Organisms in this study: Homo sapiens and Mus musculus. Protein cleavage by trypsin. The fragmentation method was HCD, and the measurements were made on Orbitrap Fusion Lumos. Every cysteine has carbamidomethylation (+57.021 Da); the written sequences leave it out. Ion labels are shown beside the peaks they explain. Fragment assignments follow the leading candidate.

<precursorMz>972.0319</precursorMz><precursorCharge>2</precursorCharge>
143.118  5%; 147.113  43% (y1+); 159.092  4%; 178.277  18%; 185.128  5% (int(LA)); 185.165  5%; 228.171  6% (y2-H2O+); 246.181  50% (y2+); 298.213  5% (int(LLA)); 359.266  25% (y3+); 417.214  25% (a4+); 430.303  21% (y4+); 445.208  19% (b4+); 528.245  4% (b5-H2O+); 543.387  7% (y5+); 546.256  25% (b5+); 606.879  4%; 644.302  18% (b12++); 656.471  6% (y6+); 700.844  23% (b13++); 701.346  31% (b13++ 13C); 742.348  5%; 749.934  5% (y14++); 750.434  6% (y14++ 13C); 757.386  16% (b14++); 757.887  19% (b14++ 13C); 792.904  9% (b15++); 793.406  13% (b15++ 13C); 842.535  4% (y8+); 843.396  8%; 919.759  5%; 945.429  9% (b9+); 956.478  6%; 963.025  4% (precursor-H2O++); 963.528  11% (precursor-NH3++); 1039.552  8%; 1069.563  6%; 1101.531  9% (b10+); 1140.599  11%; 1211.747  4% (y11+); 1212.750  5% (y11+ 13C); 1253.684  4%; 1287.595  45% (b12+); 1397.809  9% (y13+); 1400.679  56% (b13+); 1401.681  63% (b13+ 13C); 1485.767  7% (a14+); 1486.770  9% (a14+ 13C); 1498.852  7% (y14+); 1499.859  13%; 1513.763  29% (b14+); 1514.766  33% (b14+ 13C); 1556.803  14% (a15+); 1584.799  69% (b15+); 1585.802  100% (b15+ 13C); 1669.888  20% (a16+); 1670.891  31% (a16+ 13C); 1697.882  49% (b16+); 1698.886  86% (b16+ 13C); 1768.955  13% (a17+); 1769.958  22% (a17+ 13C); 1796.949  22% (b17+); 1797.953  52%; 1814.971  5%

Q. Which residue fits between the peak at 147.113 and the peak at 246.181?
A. That is a gap of 99.068, so it matches valine (V) (residue mass 99.068).

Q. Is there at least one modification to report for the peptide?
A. Yes (cyclisation to pyroglutamate on the N-terminus).

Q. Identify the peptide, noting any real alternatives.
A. (-17.03)-QYGITGENVRGELLALVK
Conf.: 99%